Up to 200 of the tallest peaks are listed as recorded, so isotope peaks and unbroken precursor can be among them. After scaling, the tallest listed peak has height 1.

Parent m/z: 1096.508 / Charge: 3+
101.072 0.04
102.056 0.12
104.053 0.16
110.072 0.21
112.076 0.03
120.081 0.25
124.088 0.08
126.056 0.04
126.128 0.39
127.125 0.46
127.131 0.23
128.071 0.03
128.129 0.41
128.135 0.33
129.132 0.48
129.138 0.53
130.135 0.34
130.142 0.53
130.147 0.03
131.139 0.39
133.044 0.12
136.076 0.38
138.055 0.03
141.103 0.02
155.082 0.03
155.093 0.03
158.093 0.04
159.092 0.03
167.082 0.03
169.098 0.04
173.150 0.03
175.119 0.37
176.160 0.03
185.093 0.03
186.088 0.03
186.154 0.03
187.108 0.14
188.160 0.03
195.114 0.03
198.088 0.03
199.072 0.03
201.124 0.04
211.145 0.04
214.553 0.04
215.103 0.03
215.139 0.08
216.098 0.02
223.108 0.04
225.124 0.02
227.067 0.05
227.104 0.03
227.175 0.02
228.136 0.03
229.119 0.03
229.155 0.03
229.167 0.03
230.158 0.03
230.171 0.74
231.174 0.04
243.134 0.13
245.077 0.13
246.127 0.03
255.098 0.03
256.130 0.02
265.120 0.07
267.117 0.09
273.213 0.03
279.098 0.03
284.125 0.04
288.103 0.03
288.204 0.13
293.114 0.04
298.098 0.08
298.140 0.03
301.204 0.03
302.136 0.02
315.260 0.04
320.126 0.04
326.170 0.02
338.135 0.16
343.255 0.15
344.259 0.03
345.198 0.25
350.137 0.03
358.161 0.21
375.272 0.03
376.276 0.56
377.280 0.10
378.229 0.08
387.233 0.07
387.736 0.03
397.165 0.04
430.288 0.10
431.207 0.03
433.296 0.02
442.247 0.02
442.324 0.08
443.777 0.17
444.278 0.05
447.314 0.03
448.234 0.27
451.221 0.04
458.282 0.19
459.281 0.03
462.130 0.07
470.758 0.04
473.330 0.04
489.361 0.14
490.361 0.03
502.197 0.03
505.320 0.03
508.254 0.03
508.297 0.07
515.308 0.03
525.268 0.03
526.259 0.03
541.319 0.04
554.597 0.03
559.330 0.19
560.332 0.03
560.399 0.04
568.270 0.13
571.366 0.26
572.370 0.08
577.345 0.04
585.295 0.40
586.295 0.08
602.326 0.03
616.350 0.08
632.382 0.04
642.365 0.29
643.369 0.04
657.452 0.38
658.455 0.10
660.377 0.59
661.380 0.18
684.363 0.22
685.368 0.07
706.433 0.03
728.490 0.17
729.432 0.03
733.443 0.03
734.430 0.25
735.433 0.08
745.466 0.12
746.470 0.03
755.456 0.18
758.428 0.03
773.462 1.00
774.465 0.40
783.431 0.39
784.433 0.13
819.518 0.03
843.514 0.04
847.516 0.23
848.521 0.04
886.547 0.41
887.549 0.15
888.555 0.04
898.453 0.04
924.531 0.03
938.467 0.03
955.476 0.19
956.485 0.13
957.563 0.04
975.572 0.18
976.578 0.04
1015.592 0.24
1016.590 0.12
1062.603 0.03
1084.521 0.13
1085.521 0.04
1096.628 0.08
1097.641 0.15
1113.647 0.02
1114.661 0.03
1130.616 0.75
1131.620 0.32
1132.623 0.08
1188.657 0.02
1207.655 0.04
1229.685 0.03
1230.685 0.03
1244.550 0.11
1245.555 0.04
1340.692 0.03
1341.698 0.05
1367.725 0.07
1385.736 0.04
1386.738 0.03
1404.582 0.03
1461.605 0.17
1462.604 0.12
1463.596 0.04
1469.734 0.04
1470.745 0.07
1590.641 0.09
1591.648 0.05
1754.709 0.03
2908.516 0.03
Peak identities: 175.12 = y1+ +R, 288.20 = y2+ +I, 448.23 = y3+ +C(cam), 585.30 = y4+ +H, 684.36 = y5+ +V, 783.43 = y6+ +V, 898.45 = y7+ +D, 955.48 = y8+ +G, 1084.52 = y9+ +E, 1244.55 = y10+ +C(cam), 1404.58 = y11+ +C(cam), 1461.61 = y12+ +G, 1590.64 = y13+ +E, 345.20 = b1+ +(tmt)-D, 458.28 = b2+ +L, 559.33 = b3+ +T, 660.38 = b4+ +T, 773.46 = b5+ +L, 886.55 = b6+ +L, 1015.59 = b7+ +E, 1130.62 = b8+ +D, 1229.69 = b9+ +V, 158.09 = y1-NH3+, 431.21 = y3-NH3+, 568.27 = y4-NH3+, 541.32 = b3-H2O+, 642.37 = b4-H2O+, 755.46 = b5-H2O+, 1385.74 = b11-H2O+, 430.29 = a2+, 632.38 = a4+, 745.47 = a5+, 169.10 = internal-VS-H2O, 187.11 = internal-VS, 215.10 = internal-DV, 215.14 = internal-LT, 225.12 = internal-LE-H2O, 227.07 = internal-ED-H2O, 227.18 = internal-LL, 243.13 = internal-LE, 245.08 = internal-ED, 265.12 = internal-YE-CO, 284.13 = internal-DVS-H2O, 293.11 = internal-YE, 298.10 = internal-HC(cam), 302.14 = internal-DVS, 350.14 = internal-YEG, 358.16 = internal-LED, 397.17 = internal-VHC(cam), 462.13 = internal-C(cam)EGD, 102.06 = imm. E, 104.05 = imm. M, 110.07 = imm. H, 133.04 = imm. C(cam), 136.08 = imm. Y, 230.17 = intact tag, 126.13 = reporter ion, 127.13 = reporter ion, 127.13 = reporter ion, 128.13 = reporter ion, 128.14 = reporter ion, 129.13 = reporter ion, 129.14 = reporter ion, 130.14 = reporter ion, 130.14 = reporter ion, 130.15 = reporter ion, 131.14 = reporter ion, 231.17 = intact tag M+1, 459.28 = b2+ M+1, 560.33 = b3+ M+1, 586.30 = y4+ M+1, 643.37 = b4-H2O+ M+1, 661.38 = b4+ M+1, 685.37 = y5+ M+1, 746.47 = a5+ M+1, 774.47 = b5+ M+1, 784.43 = y6+ M+1, 887.55 = b6+ M+1, 888.56 = b6+ M+2, 956.49 = y8+ M+1, 1016.59 = b7+ M+1, 1085.52 = y9+ M+1, 1131.62 = b8+ M+1, 1132.62 = b8+ M+2, 1230.69 = b9+ M+1, 1245.56 = y10+ M+1, 1386.74 = b11-H2O+ M+1, 1462.60 = y12+ M+1, 1463.60 = y12+ M+2, 1591.65 = y13+ M+1
Peptide: (tmt)-DLTTLLEDVSSMYEGC(cam)C(cam)EGDVVHC(cam)IR
Confidence in the match: 99%
Formula: C133[13C]4H220N35[15N]O49S4
Matched intensity: 71%
Bond coverage: 22 of 25
Source protein: Afamin (Afm, O89020)

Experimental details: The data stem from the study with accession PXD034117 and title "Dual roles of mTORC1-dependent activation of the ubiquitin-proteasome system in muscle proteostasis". organism=Mus musculus. Experimental condition: material: skeletal muscle. Cleaved with trypsin. Acquisition was done on Q Exactive HF.